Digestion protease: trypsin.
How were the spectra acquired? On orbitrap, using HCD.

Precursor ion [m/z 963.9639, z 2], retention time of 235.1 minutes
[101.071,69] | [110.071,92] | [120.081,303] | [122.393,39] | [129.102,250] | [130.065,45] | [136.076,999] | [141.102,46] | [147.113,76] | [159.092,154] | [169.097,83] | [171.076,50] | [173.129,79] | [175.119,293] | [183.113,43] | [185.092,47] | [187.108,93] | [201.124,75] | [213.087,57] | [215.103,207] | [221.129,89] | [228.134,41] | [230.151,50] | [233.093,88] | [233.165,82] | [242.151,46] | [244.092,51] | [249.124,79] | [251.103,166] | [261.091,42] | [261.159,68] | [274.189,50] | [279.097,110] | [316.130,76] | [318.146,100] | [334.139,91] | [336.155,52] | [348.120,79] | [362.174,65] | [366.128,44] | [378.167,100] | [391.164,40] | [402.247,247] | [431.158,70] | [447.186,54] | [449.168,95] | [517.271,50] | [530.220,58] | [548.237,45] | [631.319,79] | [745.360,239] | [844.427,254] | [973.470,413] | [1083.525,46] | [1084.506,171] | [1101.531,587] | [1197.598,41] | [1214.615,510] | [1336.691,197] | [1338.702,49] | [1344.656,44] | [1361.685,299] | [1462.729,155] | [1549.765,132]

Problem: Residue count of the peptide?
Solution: A total of 16 residues.

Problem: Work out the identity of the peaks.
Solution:
* 175.119 = y1
* 274.189 = y2
* 402.247 = y3
* 517.271 = y4
* 631.319 = y5
* 745.360 = y6
* 844.427 = y7
* 973.470 = y8
* 1101.531 = y9
* 1214.615 = y10
* 1361.685 = y11
* 1462.729 = y12
* 1549.765 = y13
* 215.103 = b2
* 378.167 = b3
* 1083.525 = y9-H2O
* 1084.506 = y9-NH3
* 1197.598 = y10-NH3
* 1344.656 = y11-NH3
* 447.186 = b4-H2O
* 548.237 = b5-H2O
* 187.108 = a2
* 221.129 = internal TF-CO
* 228.134 = internal QV
* 233.093 = internal YS-H2O
* 233.165 = internal FL-CO
* 242.151 = internal LQ
* 244.092 = internal DQ
* 249.124 = internal TF
* 251.103 = internal YS
* 261.159 = internal FL
* 279.097 = internal DY
* 318.146 = internal STF-H2O
* 336.155 = internal STF
* 348.120 = internal DYS-H2O
* 366.128 = internal DYS
* 101.071 = Imm-Q
* 120.081 = Imm-F
* 136.076 = Imm-Y

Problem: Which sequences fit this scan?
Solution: VDYSTFLQEVNNDQVR
Confidence: firm, 99%

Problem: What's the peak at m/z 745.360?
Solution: m/z 745.360 is assigned as y6, that is, the last 6 residues (NNDQVR), charge 1+.

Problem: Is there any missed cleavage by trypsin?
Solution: No, none.

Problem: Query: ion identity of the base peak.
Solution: m/z 136.076 is identified as Imm-Y, representing the immonium ion of tyrosine.